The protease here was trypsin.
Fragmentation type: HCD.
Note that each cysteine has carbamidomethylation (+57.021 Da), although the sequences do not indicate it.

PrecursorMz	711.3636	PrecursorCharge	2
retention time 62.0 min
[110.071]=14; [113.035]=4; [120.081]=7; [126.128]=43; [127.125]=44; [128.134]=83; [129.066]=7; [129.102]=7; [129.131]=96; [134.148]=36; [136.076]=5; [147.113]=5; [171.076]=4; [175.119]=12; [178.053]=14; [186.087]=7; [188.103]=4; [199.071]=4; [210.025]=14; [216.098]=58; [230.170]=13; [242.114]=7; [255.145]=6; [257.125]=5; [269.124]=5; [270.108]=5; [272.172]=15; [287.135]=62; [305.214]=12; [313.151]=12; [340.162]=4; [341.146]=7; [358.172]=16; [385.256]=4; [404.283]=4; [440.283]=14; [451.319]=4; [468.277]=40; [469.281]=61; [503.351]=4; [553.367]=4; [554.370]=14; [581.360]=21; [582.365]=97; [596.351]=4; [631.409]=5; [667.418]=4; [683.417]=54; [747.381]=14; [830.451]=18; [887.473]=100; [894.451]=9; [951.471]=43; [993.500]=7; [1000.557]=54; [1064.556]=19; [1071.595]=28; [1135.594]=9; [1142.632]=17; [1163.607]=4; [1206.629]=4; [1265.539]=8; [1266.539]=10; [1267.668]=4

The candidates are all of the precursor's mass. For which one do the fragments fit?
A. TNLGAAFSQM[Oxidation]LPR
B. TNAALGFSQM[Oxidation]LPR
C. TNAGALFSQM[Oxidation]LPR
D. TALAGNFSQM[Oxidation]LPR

B fits best.

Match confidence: secure, 99%
Matched peaks:
y8-CH4SO 887.47
b3 287.14
b2 216.10
y9-CH4SO 1000.56
y8 951.47
y10-CH4SO 1071.60
y9 1064.56
y7-CH4SO 830.45
y11-CH4SO 1142.63
b4 358.17
y2 272.17
y6 747.38
y1 175.12
y7 894.45
y10 1135.59
b4-NH3 341.15
Imm-F 120.08
y2-NH3 255.15
b3-H2O 269.12
NAA internal 257.13
b3-NH3 270.11
b4-H2O 340.16
y11 1206.63
y5-CH4SO 596.35
b2-NH3 199.07
y3 385.26
a2 188.10